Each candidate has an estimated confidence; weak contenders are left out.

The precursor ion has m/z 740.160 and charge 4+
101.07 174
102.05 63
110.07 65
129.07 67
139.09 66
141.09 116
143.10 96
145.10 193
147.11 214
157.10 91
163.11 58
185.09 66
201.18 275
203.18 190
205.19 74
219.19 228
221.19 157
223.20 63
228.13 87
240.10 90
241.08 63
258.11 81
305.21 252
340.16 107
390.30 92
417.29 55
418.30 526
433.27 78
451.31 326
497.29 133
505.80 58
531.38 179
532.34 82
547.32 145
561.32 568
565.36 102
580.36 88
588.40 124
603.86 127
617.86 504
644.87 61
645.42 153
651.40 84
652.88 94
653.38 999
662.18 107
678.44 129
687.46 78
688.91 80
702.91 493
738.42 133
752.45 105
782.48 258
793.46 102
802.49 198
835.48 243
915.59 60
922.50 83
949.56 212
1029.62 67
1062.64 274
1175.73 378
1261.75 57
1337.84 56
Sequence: [iTRAQ8plex]-QVIHPNQIAVVQEQFSPSAEK[iTRAQ8plex] 99%
PTMs: an iTRAQ 8-plex tag on the N-terminus and an iTRAQ 8-plex tag on K21
Theoretical neutral mass: 2956.6232 Da
From protein: Citramalyl-CoA lyase, mitochondrial (CLYBL, A0A8C2NT89)
Position in protein: 377-397
Taxon: Capra hircus
Measured neutral mass: 2956.611 Da
Matched peaks: 101.07 [Imm-Q], 102.05 [Imm-E], 110.07 [Imm-H], 157.10 [SP-CO internal], 185.09 [SP internal], 228.13 [VQ internal], 240.10 [QE-H2O internal], 258.11 [QE internal], 340.16 [PNQ internal], 433.27 [b1], 451.31 [y1], 497.29 [b6²⁺], 532.34 [b2], 561.32 [b7²⁺], 580.36 [y2], 617.86 [b8²⁺], 644.87 [b9-NH3²⁺], 645.42 [b3], 651.40 [y3], 653.38 [b9²⁺], 702.91 [b10²⁺], 738.42 [y4], 752.45 [b11²⁺], 782.48 [b4], 835.48 [y5], 922.50 [y6]
Further peaks fit a co-eluting peptide: [iTRAQ8plex]-IIGVDINK[iTRAQ8plex], 2+, precursor 740.47. Ions: 531.38 [b2], 565.36 [y2], 588.40 [b3], 678.44 [y3], 687.46 [b4], 793.46 [y4], 802.49 [b5], 949.56 [y6], 1029.62 [b7], 1062.64 [y7]

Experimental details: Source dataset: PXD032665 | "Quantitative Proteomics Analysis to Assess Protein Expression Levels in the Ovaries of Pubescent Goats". Taxonomy: Capra hircus. Recorded for this sample: strain: Anhui white goat; material: ovary; itraq mix: prepubertal and pubertal ovaries. Proteolysis was carried out with trypsin. The data come from Q Exactive HF.